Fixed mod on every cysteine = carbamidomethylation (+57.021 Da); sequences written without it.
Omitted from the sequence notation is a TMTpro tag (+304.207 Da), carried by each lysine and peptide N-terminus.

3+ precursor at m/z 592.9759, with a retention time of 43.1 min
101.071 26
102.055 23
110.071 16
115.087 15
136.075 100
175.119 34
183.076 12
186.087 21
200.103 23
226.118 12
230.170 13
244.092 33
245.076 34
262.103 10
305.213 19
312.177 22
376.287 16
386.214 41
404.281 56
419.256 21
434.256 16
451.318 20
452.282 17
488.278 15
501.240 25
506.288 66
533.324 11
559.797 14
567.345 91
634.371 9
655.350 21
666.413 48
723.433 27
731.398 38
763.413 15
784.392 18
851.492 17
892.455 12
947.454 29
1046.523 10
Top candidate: NSPQVYETLEHR (0.99)
Share of listed intensity explained: 43%; Bonds covered: 8 of 11; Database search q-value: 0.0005; Precursor neutral mass: 1775.906 Da; Residues whose order the peaks leave open: P3-Q4, T8-E10
Fragment ions: 101.071 = Q immonium | 102.055 = E immonium | 110.071 = H immonium | 136.075 = Y immonium | 175.119 = y1 | 305.213 = whole tag | 312.177 = y2 | 419.256 = b1 | 488.278 = b2-H2O | 506.288 = b2 | 655.350 = y5 | 731.398 = b4 | 784.392 = y6 | 947.454 = y7 | 1046.523 = y8

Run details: Origin (species): Arabidopsis thaliana. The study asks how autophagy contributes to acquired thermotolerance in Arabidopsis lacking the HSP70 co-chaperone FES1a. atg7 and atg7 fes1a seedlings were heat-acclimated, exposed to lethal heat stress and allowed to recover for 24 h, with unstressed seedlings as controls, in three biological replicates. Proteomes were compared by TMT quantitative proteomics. Experimental condition: material: seedlings; medium: MS solid medium. Proteins were proteolysed with trypsin. MS/MS on Q Exactive HF, fragmentation by HCD.